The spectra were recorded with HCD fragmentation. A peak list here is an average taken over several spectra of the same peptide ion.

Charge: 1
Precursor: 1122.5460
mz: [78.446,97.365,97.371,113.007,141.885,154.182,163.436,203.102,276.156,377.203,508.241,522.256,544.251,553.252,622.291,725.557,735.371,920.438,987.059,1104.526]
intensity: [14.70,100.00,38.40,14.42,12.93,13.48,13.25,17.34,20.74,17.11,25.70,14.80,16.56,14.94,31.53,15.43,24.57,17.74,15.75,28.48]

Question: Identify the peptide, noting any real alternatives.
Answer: TTGQLNMTEK, very high, 99%

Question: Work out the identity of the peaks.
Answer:
ion	m/z
b2	203.102
y2	276.156
y3	377.203
y4	508.241
y5	622.291
y6	735.371
y8	920.438
parent-H2O	1104.526

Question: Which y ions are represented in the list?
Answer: y2, y3, y4, y5, y6 and y8.

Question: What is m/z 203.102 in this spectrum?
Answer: The ion b2 accounts for m/z 203.102: the first 2 residues (TT), charge 1+.

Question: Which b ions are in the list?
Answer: b2.